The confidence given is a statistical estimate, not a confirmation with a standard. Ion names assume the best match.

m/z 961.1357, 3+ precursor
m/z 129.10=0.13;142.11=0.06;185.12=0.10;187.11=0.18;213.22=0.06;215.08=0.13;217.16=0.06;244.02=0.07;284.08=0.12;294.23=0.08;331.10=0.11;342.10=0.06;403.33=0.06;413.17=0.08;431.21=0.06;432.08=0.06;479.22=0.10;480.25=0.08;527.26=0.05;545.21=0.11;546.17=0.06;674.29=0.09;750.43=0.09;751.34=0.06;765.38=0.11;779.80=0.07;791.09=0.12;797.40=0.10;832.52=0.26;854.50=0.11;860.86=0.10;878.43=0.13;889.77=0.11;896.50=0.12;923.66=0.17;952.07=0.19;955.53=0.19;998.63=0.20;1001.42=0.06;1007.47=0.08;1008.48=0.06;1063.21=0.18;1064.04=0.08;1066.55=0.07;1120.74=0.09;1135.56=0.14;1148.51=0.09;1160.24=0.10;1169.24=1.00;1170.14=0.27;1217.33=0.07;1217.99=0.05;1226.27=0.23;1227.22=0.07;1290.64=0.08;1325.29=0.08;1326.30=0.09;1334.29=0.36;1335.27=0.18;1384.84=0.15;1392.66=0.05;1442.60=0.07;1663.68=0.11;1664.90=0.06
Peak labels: [(129.10, "y1-H2O+"), (187.11, "a2+"), (215.08, "b2+"), (244.02, "y2-NH3+"), (284.08, "b3-H2O+"), (331.10, "y3-NH3+"), (413.17, "b4-H2O+"), (431.21, "b4+"), (527.26, "b5-H2O+"), (545.21, "b5+"), (765.38, "y6+"), (779.80, "y21+++"), (832.52, "y15++"), (860.86, "y23+++"), (878.43, "y7+"), (889.77, "y24+++"), (896.50, "y16++"), (923.66, "y25+++"), (998.63, "y18++"), (1007.47, "y8+"), (1008.48, "y8+ iso1"), (1063.21, "y19++"), (1120.74, "y20++"), (1135.56, "y9+"), (1160.24, "y21-H2O++"), (1169.24, "y21++"), (1226.27, "y22++"), (1290.64, "y23++"), (1325.29, "y24-H2O++"), (1334.29, "y24++"), (1384.84, "y25++"), (1392.66, "y12+"), (1663.68, "y15+")]
Best match: ITSENPDEGFKPSSGTVQELNFRSNK (99%)
Modified residues: none | Formula: C123H193N35O45 | Monoisotopic mass: 2880.3890 Da | Mass error: -1.3 ppm | Measured neutral mass: 2880.385 Da | Residues whose order the peaks leave open: G9-F10, P12-S14, G15-V17, N21-K26

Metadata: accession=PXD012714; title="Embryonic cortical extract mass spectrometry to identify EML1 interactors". Sample species: Mus musculus. Experimental condition: strain: Swiss; material: embryonic cerebral cortex lysate; time: embryonic day 13.5; extract: Strep-Tactin pull-down, on-bead tryptic digest. Digestion of the proteins employed trypsin. Fragmentation by HCD; spectra measured on Orbitrap Fusion. Low-resolution MS/MS; allow 0.5 m/z on fragment masses.